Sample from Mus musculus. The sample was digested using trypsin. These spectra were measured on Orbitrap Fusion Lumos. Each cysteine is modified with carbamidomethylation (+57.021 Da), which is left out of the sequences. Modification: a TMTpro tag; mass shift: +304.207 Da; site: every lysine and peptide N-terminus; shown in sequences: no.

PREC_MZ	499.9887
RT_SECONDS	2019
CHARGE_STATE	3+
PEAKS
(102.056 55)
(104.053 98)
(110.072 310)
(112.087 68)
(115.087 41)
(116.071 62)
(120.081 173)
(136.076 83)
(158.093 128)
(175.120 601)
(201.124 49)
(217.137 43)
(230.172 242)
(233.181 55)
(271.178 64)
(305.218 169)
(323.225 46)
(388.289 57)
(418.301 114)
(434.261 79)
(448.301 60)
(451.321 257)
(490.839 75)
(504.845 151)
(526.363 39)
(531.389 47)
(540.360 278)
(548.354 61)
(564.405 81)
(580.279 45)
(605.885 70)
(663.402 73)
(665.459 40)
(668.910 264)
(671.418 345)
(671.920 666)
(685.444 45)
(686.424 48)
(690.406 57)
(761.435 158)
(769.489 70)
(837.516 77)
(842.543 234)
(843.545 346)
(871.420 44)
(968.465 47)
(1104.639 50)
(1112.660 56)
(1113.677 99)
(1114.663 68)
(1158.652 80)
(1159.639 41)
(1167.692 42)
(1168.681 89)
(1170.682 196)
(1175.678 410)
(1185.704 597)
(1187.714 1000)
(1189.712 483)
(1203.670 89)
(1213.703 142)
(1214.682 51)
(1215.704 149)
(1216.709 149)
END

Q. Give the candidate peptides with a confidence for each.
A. KASLAMLR
Estimated confidence: very high

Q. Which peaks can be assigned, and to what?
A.
175.120 → y1
540.360 → b5(2+)
305.218 → tag ion
761.435 → y7
504.845 → b4(2+)
158.093 → y1-NH3
104.053 → M immonium
605.885 → b6(2+)
112.087 → R-NH3 immonium
271.178 → y2-NH3
448.301 → b3(2+)
690.406 → y6

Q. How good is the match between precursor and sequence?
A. The m/z calculates to 499.9859, so the error is +5.6 ppm.